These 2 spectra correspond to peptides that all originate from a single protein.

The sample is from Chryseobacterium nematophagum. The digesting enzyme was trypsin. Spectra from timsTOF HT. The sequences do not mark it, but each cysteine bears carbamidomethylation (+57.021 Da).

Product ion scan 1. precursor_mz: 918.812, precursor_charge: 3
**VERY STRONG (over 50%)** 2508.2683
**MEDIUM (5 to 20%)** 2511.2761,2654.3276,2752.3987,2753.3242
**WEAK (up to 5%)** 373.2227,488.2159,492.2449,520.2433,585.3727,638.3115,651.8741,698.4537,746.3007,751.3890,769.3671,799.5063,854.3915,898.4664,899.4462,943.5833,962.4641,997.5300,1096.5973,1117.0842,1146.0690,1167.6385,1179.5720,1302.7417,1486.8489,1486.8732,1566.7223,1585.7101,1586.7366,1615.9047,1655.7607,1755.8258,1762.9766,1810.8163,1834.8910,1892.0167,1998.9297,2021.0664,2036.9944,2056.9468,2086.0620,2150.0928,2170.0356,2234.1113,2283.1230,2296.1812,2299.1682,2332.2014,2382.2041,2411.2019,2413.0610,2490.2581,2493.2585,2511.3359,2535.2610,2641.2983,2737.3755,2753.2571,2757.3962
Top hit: VFPNFEEEFEGKPLYETLLVPTR - 99%
Peaks accounted for: 2508.2683 (y21) | 2490.2581 (y21-H2O) | 585.3727 (y5) | 2411.2019 (y20) | 2150.0928 (y18) | 799.5063 (y7) | 2021.0664 (y17) | 698.4537 (y6) | 1892.0167 (y16) | 746.3007 (internal-PNFEEE) | 2283.1230 (b19) | 2382.2041 (b20) | 2056.9468 (b17) | 1762.9766 (y15) | 488.2159 (internal-PNFE) | 1615.9047 (y14) | 1486.8732 (y13) | 2170.0356 (b18) | 373.2227 (y3)

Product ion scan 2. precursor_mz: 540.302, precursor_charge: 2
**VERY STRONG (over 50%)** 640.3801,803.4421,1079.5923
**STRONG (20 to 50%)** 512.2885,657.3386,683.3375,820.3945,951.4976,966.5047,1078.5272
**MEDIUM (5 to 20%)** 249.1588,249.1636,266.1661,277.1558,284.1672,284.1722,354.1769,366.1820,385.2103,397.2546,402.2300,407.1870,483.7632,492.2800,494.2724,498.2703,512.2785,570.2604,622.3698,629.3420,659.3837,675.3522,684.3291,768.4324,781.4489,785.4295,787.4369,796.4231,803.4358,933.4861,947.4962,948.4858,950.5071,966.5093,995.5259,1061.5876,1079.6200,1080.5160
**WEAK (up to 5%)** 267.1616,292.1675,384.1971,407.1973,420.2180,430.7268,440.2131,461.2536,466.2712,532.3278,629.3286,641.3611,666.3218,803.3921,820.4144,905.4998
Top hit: LYYKDIHK - 99%
Peaks accounted for: 803.4421 (y6) | 640.3801 (y5) | 1079.5923 (prec) | 966.5047 (y7) | 683.3375 (b5) | 785.4295 (y6-H2O) | 249.1588 (a2) | 397.2546 (y3) | 483.7632 (y7^2) | 622.3698 (y5-H2O) | 796.4231 (b6) | 512.2785 (y4) | 933.4861 (b7) | 768.4324 (a6) | 277.1558 (b2) | 570.2604 (internal-YYKD) | 494.2724 (y4-H2O) | 948.4858 (y7-H2O) | 284.1722 (y2) | 402.2300 (y6^2) | 292.1675 (internal-YK) | 440.2131 (b3) | 666.3218 (b5-NH3)

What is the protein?
Phosphoribosylformylglycinamidine cyclo-ligase (purM, A0A3M7THI9).

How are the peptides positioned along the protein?
VFPNFEEEFEGKPLYETLLVPTR (195-217), LYYKDIHK (218-225).

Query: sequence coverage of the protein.
The covered part amounts to 31 of 330 residues (9%).